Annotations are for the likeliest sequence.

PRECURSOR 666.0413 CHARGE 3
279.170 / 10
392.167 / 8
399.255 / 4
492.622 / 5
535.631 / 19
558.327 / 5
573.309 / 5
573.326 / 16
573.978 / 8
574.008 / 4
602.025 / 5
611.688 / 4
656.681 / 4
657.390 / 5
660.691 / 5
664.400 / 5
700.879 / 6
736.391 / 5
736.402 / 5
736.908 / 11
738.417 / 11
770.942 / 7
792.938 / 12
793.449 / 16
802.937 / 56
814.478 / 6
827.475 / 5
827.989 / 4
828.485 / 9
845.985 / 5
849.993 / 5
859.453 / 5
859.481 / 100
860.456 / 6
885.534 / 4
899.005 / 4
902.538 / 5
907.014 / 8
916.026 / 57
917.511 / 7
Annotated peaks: y2 = 279.170; b3 = 392.167; b12^2 = 738.417; b13^2 = 802.937; b7 = 859.453; b14^2 = 859.481; b15-18^2 = 907.014; b15^2 = 916.026
Top candidate: M[Oxidation]LMPKKNRIAIYELLF
Confidence in the match: possible, 45%
Other candidates: MLM[Oxidation]PKKNRIAIYELLF (possible, 40%)
The peaks do not settle the modification site.

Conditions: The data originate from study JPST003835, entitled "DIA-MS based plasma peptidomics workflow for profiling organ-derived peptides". The sample was taken from Mus musculus. Experimental condition: material: liver; extract: endogenous peptide extract. The experiment did not involve protease digestion of the sample. Instrument = timsTOF HT.